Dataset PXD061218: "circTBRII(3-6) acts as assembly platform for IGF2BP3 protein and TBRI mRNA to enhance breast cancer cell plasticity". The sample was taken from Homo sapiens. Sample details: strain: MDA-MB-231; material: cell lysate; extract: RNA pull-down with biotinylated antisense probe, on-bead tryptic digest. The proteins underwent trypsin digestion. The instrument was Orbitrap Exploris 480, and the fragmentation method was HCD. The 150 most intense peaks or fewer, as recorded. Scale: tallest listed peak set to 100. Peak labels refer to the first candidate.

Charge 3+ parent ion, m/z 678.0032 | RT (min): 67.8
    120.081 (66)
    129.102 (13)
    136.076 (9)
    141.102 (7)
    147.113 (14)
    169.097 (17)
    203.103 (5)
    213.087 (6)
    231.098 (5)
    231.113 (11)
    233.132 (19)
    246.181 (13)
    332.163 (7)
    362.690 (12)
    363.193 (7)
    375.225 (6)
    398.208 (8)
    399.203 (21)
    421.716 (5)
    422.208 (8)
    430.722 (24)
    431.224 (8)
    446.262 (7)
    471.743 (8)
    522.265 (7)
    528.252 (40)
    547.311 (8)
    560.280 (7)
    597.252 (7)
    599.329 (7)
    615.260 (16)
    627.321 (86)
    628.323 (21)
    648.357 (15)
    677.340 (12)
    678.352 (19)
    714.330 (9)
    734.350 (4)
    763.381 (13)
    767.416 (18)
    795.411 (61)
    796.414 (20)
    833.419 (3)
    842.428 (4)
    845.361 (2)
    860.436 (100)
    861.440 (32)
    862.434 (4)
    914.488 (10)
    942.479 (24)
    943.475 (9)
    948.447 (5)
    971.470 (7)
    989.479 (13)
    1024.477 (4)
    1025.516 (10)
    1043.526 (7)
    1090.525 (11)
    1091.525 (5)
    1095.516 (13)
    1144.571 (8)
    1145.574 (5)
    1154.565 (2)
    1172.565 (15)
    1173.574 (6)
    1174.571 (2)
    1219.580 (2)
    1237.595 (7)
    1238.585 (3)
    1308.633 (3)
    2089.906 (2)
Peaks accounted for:
- 147.113: y1 +K
- 246.181: y2 +V
- 375.225: y3 +E
- 446.262: y4 +A
- 547.311: y5 +T
- 648.357: y6 +T
- 763.381: y7 +D
- 860.436: y8 +P
- 430.722: y8++
- 989.479: y9 +E
- 1090.525: y10 +T
- 1237.595: y11 +F
- 1308.633: y12 +A
- 528.252: b4
- 627.321: b5 +V
- 362.690: b6++ +P
- 795.411: b7 +A
- 398.208: b7++
- 942.479: b8 +F
- 471.743: b8++
- 1043.526: b9 +T
- 522.265: b9++
- 1172.565: b10 +E
- 129.102: y1-H2O
- 842.428: y8-H2O
- 421.716: y8-H2O++
- 422.208: y8-NH3++
- 971.470: y9-H2O
- 1219.580: y11-H2O
- 1025.516: b9-H2O
- 1154.565: b10-H2O
- 734.350: b13-H2O++
- 599.329: a5
- 767.416: a7
- 914.488: a8
- 1144.571: a10
- 141.102: PA-CO internal
- 169.097: PA internal
- 203.103: TT internal
- 213.087: PD internal
- 231.098: TE internal
- 615.260: PDTTAE internal
- 120.081: Imm-F
- 363.193: b6++ 13C
- 431.224: y8++ 13C
- 628.323: b5 13C
- 796.414: b7 13C
- 861.440: y8 13C
- 943.475: b8 13C
- 1091.525: y10 13C
- 1145.574: a10 13C
- 1173.574: b10 13C
- 1174.571: b10 13C2
Shortlist:
1. NRQEVPAFTEPDTTAEVK, 99%
Calculated monoisotopic mass: 2030.9909 Da | Precursor mass error: -1.5 ppm | Backbone bonds with an ion: 14 of 17 | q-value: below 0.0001 | Organism: Homo sapiens | Measured neutral mass: 2030.988 Da | Residues the ladder does not order: N1-E4